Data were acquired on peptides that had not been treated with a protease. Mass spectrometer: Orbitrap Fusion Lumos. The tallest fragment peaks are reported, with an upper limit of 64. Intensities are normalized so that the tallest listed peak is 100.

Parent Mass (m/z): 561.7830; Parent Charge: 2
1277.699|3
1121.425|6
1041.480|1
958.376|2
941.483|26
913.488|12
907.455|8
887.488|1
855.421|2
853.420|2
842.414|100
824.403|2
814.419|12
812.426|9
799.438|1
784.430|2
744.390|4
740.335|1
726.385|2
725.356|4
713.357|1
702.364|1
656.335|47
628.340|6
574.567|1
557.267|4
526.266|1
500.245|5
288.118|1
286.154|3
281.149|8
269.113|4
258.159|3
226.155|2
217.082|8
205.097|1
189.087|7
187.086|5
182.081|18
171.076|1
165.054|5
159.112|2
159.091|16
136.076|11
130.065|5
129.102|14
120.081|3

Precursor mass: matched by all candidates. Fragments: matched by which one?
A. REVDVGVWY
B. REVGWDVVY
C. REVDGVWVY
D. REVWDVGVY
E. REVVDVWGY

Best fit: C
The matched b and y ions number 5 for A, 5 for B, 8 for C, 5 for D and 3 for E.

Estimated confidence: 99%
Peak identities: 182.081 -> y1, 281.149 -> y2, 286.154 -> b2, 500.245 -> b4, 557.267 -> b5, 656.335 -> b6, 842.414 -> b7, 941.483 -> b8, 824.403 -> b7-H2O, 258.159 -> a2, 628.340 -> a6, 814.419 -> a7, 913.488 -> a8, 136.076 -> imm Y, 159.091 -> imm W